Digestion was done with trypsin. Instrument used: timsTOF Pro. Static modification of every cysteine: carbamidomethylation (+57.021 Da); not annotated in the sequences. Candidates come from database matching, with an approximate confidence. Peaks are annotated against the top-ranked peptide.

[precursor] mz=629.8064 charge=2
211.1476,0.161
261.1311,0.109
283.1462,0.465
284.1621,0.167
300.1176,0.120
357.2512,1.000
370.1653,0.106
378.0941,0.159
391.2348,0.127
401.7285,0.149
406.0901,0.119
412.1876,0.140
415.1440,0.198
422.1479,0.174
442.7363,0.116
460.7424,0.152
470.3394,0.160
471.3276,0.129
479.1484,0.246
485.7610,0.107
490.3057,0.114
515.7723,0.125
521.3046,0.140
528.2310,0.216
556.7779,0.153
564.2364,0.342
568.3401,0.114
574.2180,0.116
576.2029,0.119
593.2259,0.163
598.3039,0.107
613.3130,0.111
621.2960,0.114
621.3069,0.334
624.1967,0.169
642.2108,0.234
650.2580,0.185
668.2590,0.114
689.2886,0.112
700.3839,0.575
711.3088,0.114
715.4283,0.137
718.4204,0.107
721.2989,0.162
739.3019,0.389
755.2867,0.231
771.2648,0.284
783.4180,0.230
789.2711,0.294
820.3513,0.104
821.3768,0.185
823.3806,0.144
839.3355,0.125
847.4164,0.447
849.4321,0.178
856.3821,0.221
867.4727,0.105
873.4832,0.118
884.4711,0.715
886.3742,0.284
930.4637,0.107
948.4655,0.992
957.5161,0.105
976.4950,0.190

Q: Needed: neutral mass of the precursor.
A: 1257.598 Da. Working: subtract the proton mass 1.00728 from the m/z, then multiply by 2.

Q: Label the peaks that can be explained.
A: 357.2512 -> y3 +PLK | 470.3394 -> y4 +I | 700.3839 -> y6 +DD | 847.4164 -> y7 +M(ox) | 948.4655 -> y8 +T | 412.1876 -> b3 +FYT | 789.2711 -> b6 +M(ox)DD | 568.3401 -> y5-NH3 | 783.4180 -> y7-CH4SO | 884.4711 -> y8-CH4SO | 930.4637 -> y8-H2O | 771.2648 -> b6-H2O | 283.1462 -> a2 | 621.2960 -> precursor-NH3++ | 378.0941 -> internal M(ox)DD

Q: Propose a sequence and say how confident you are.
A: FYTM(ox)DDIPLK 99%

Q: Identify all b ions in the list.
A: b3 and b6.